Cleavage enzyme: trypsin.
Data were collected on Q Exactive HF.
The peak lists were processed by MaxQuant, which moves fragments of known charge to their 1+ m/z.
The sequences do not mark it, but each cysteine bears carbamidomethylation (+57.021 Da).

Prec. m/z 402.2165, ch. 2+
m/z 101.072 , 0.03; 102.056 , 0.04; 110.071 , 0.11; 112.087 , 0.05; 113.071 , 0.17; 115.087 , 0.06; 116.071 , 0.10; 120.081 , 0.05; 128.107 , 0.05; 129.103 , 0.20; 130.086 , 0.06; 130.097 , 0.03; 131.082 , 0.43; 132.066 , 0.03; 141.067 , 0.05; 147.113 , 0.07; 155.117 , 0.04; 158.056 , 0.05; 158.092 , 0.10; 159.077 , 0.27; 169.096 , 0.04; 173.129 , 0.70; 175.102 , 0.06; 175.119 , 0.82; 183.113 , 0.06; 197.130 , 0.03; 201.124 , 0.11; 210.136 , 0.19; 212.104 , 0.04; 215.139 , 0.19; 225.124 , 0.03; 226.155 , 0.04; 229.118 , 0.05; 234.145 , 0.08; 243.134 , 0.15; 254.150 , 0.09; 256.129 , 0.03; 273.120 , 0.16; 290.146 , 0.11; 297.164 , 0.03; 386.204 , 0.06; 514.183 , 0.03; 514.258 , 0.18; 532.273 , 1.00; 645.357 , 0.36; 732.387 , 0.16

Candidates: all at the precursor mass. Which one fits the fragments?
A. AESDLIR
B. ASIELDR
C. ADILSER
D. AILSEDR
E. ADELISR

B fits best. Per candidate, the matched b and y ions number 2 for A, 6 for B, 2 for C, 3 for D and 2 for E.

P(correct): 0.98
Assigned peaks: 102.056 = imm(E), 112.087 = imm(R-NH3), 131.082 = a2+, 141.067 = b2-H2O+, 158.092 = y1-NH3+, 159.077 = b2+, 173.129 = internal SI-CO, 175.119 = y1+, 183.113 = internal SI-H2O, 201.124 = internal SI, 215.139 = internal IE-CO, 225.124 = internal IE-H2O, 229.118 = internal LD, 243.134 = internal IE, 254.150 = b3-H2O+, 273.120 = y2-NH3+, 290.146 = y2+, 386.204 = y3-NH3+, 514.258 = y4-H2O+, 532.273 = y4+, 645.357 = y5+, 732.387 = y6+